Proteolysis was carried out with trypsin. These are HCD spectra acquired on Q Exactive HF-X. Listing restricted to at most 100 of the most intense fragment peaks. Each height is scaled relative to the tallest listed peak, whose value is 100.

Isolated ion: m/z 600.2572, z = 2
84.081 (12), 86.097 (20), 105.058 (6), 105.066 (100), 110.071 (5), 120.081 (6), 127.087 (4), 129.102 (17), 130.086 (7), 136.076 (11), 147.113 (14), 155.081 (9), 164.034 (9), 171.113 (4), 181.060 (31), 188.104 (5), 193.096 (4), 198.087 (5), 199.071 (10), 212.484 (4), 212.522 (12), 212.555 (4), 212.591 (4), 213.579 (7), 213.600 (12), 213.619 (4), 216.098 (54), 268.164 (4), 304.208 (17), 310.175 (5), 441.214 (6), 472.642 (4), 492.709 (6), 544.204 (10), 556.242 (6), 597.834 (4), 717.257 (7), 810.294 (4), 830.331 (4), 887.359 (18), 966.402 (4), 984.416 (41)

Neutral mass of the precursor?
Using (m/z − 1.00728) × 2, the mass is 1198.500 Da.

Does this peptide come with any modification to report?
Yes. The peptide carries the following: carboxymethylation on C6 and deamidation on N7.

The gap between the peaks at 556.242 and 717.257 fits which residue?
A gap of 161.015 fits cysteine (C) with carboxymethylation, residue mass 161.015.

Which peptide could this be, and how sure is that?
1. SQPGLC[Carboxymethyl]N[Deamidated]MYK [0.99]

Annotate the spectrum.
84.081 [imm(K-NH3)], 86.097 [imm(L/I)], 127.087 [internal PG-CO], 129.102 [y1-H2O], 130.086 [y1-NH3], 136.076 [imm(Y)], 147.113 [y1], 155.081 [internal PG], 171.113 [internal GL], 188.104 [a2], 198.087 [b2-H2O], 199.071 [b2-NH3], 216.098 [b2], 268.164 [internal PGL], 310.175 [y2], 441.214 [y3], 492.709 [y8^2], 544.204 [internal PGLC[Carboxymethyl]N[Deamidated]], 556.242 [y4], 717.257 [y5], 830.331 [y6], 887.359 [y7], 984.416 [y8]